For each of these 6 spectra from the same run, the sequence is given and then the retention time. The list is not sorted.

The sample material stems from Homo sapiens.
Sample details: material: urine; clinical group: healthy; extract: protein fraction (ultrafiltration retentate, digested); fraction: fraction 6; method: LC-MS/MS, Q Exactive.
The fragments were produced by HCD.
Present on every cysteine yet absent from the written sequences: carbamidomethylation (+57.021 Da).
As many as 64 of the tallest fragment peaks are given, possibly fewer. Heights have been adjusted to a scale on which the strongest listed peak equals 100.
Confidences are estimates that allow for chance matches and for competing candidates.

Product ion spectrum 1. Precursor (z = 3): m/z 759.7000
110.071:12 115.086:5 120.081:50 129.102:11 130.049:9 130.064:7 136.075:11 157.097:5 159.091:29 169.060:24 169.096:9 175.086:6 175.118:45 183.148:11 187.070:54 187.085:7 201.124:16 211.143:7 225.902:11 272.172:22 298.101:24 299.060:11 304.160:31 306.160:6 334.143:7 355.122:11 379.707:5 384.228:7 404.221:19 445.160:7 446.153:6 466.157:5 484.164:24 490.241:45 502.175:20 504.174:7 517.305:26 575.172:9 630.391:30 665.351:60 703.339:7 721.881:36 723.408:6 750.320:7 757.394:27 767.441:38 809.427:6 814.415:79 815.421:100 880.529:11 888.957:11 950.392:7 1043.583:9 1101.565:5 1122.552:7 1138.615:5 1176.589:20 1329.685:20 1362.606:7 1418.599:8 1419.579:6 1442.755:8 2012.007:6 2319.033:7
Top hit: EGEGEFWLGNDYLHLLTQR (confident, 99%)
Assignments:
y1 175.118
y3 404.221
y4 517.305
y5 630.391
y6 767.441
y6^2 384.228
y7 880.529
y8 1043.583
y11 1329.685
y11^2 665.351
y12 1442.755
y12^2 721.881
b2 187.070
b5 502.175
b2-H2O 169.060
b3-H2O 298.101
b4-H2O 355.122
b5-H2O 484.164
immonium H 110.071
immonium F 120.081
immonium Y 136.075
immonium W 159.091
tR = 48.1 min

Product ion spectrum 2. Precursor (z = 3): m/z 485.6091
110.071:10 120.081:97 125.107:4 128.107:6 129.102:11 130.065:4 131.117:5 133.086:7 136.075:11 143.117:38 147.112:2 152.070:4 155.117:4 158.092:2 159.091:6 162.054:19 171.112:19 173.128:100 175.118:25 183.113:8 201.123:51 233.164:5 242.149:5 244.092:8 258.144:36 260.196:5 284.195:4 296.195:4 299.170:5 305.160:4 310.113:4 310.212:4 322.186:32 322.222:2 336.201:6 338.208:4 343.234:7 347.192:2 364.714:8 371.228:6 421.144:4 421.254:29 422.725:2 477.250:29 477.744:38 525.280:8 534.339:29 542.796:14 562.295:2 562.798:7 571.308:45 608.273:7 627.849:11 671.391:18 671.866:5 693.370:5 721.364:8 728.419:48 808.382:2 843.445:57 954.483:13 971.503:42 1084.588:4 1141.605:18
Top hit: ISLGLQDGHLVFR (confident, 99%)
Assignments:
y1 175.118
y2 322.186
y3 421.254
y4 534.339
y5 671.391
y5^2 336.201
y6 728.419
y6^2 364.714
y7 843.445
y8 971.503
y9 1084.588
y9^2 542.796
y10 1141.605
y10^2 571.308
y11^2 627.849
b2 201.123
b4 371.228
y1-NH3 158.092
y2-NH3 305.160
y8-NH3 954.483
y8-H2O^2 477.250
y8-NH3^2 477.744
y10-NH3^2 562.798
b2-H2O 183.113
b3-H2O 296.195
a2 173.128
a4 343.234
int(LG-CO) 143.117
int(LG) 171.112
int(LQ) 242.149
int(QD) 244.092
int(SLG) 258.144
int(LGL) 284.195
int(GLQ) 299.170
int(DGH) 310.113
immonium H 110.071
immonium F 120.081
tR = 39.5 min

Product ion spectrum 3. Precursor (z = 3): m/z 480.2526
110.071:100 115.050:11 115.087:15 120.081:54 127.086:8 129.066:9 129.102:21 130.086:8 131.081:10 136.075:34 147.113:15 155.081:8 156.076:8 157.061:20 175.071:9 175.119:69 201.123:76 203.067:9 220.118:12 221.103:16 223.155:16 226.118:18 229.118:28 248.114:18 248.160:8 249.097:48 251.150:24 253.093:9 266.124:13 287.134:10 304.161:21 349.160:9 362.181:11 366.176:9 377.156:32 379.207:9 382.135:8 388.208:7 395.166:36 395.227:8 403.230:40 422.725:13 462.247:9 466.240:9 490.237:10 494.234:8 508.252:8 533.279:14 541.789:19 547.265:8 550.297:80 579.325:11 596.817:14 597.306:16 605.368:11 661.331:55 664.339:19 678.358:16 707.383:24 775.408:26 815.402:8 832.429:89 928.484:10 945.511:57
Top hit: VEQHLGPQFVER (confident, 99%)
Assignments:
y1 175.119
y2 304.161
y3 403.230
y4 550.297
y5 678.358
y6 775.408
y6^2 388.208
y7 832.429
y8 945.511
y9^2 541.789
b2 229.118
b4 494.234
b6 664.339
y2-NH3 287.134
y5-NH3 661.331
y7-NH3 815.402
y8-NH3 928.484
y10-H2O^2 596.817
y10-NH3^2 597.306
a2 201.123
a4 466.240
int(GP-CO) 127.086
int(GP) 155.081
int(HL-CO) 223.155
int(PQ) 226.118
int(HL) 251.150
int(QH) 266.124
int(EQH-H2O) 377.156
int(QHL) 379.207
int(EQH) 395.166
int(EQHL) 508.252
immonium H 110.071
immonium F 120.081
tR = 23.9 min

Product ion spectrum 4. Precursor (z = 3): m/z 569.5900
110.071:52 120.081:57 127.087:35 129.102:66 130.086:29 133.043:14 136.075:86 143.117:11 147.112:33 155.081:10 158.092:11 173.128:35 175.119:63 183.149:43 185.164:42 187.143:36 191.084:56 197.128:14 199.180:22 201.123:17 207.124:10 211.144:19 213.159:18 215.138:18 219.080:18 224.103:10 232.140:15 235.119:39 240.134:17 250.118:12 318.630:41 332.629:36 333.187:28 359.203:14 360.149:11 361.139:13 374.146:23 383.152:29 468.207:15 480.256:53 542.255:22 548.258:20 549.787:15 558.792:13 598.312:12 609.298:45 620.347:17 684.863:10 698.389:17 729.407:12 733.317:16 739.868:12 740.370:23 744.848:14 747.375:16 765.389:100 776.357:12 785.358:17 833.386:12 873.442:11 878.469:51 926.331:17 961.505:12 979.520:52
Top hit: M(ox)ADCPHTIGVEFGTR (confident, 99%)
Assignments:
y1 175.119
y3 333.187
y4 480.256
y5 609.298
y7 765.389
y8 878.469
y9 979.520
y10^2 558.792
y13^2 744.848
b2 219.080
y1-NH3 158.092
y7-H2O 747.375
y9-H2O 961.505
y10-H2O^2 549.787
y11-H2O^2 598.312
b2-CH4SO 155.081
a2 191.084
p-CH4SO^3 548.258
immonium H 110.071
immonium F 120.081
immonium C(cam) 133.043
tR = 26.4 min

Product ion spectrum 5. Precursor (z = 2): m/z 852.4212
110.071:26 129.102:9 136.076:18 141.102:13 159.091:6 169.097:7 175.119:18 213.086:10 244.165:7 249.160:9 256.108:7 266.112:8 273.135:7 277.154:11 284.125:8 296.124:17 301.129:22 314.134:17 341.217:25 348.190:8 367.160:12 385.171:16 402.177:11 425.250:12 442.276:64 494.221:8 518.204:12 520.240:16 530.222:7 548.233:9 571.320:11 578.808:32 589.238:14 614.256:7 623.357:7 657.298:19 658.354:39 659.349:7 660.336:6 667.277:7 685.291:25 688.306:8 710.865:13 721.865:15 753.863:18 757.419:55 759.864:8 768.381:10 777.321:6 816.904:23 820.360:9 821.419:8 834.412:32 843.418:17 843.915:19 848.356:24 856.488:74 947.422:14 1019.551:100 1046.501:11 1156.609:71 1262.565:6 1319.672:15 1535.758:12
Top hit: APDTYHYVVSEPLGR (confident, 99%)
Assignments:
y1 175.119
y4 442.276
y5 571.320
y6 658.354
y7 757.419
y8 856.488
y9 1019.551
y10 1156.609
y10^2 578.808
y11 1319.672
y11^2 660.336
y12^2 710.865
y13 1535.758
y13^2 768.381
y14^2 816.904
b2 169.097
b3 284.125
b4 385.171
b5 548.233
b6 685.291
b7 848.356
b8 947.422
b9 1046.501
b11 1262.565
y4-NH3 425.250
y13-NH3^2 759.864
b3-H2O 266.112
b4-H2O 367.160
b5-H2O 530.222
b6-H2O 667.277
a2 141.102
a5 520.240
a6 657.298
a7 820.360
p-H2O^2 843.418
p-NH3^2 843.915
int(PD) 213.086
int(YH-CO) 273.135
int(PDT-H2O) 296.124
int(YH) 301.129
int(PDT) 314.134
int(TYH) 402.177
int(PDTYH) 614.256
int(PDTYHY) 777.321
immonium H 110.071
immonium Y 136.076
tR = 27.3 min

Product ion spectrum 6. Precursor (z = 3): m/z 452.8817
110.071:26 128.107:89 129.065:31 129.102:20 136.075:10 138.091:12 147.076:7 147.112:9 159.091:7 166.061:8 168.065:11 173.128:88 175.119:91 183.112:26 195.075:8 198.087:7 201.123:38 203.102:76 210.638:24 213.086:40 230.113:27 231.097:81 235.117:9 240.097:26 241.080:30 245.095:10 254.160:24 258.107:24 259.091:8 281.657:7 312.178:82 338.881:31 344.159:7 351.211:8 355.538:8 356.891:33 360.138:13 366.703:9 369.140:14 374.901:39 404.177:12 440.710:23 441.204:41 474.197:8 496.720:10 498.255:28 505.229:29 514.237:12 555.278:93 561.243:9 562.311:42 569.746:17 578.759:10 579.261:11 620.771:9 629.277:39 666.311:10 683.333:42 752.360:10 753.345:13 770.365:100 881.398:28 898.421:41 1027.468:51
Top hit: VTEEQSQGWHR (confident, 99%)
Assignments:
y1 175.119
y2 312.178
y3 498.255
y4 555.278
y5 683.333
y6 770.365
y7 898.421
y8 1027.468
y8^2 514.237
y9^2 578.759
y10^2 629.277
b2 201.123
y5-NH3 666.311
y6-H2O 752.360
y6-NH3 753.345
y7-NH3 881.398
y7-H2O^2 440.710
y8-H2O^2 505.229
y9-H2O^2 569.746
y10-NH3^2 620.771
b2-H2O 183.112
a2 173.128
int(TE-CO) 203.102
int(TE-H2O) 213.086
int(EQ-CO) 230.113
int(TE) 231.097
int(EQ-H2O) 240.097
int(EE-H2O) 241.080
int(EQ) 258.107
int(EE) 259.091
int(TEE) 360.138
immonium H 110.071
immonium W 159.091
y9^2 iso1 579.261
tR = 14.8 min